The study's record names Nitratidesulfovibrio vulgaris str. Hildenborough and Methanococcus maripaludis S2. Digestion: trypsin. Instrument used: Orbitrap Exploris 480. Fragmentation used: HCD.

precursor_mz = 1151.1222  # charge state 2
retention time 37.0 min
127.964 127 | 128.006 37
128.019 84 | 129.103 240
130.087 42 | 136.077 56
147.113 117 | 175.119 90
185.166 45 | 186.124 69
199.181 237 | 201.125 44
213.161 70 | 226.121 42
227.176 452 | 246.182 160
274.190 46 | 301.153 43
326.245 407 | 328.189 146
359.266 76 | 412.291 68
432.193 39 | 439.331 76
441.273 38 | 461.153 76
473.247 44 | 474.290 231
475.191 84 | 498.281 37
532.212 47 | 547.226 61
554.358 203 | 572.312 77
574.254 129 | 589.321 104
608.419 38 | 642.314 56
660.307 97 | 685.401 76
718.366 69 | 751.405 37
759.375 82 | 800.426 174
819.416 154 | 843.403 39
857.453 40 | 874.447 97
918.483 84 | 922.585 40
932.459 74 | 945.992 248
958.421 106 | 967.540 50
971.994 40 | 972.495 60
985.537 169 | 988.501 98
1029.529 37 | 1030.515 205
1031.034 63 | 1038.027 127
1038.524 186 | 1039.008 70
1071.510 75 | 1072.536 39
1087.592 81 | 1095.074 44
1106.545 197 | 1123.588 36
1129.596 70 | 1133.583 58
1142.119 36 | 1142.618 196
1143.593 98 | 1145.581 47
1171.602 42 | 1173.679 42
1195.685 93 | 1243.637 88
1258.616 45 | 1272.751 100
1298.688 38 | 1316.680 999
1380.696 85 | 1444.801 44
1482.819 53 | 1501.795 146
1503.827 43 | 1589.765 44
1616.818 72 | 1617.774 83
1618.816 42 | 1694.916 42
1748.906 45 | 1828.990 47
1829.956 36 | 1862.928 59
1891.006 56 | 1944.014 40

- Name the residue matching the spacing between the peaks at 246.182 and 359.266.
  Gap: 113.084 | Match: leucine or isoleucine (L/I) | Residue mass: 113.084

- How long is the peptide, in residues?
  Peptide length = 21 residues.

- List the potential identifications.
  LIVLDMDGKPIGMVTEDDIVK [fairly confident, 90%]

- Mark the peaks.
  y1 147.113
y2 246.182
y3 359.266
y4 474.290
y5 589.321
y6 718.366
y7 819.416
y8 918.483
y10 1106.545
y12 1316.680
y14 1501.795
y14^2 751.405
y15 1616.818
y16^2 874.447
y18^2 988.501
y19^2 1038.027
b2 227.176
b3 326.245
b4 439.331
b5 554.358
b6 685.401
b7 800.426
b8 857.453
b9 985.537
b11 1195.685
b14 1482.819
b18^2 971.994
y1-18 129.103
y1-17 130.087
y12-18 1298.688
y19-17^2 1029.529
b9-18 967.540
b16-18 1694.916
a2 199.181
precursor-18^2 1142.119
int. IV-28 185.166
int. GK 186.124
int. VT 201.125
int. IV 213.161
int. DGK 301.153
int. VLD 328.189
int. MDGK 432.193
int. IVLD 441.273
int. TEDD 461.153
int. LDMD 475.191
int. PIGMV 498.281
b18^2 isotope 972.495
y19^2 isotope 1038.524

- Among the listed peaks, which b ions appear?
  b2, b3, b4, b5, b6, b7, b8, b9, b11, b14 and b18.

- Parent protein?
  CBS domain-containing protein (MMP1016, Q6LYH5, Methanococcus maripaludis), residues 159 to 179.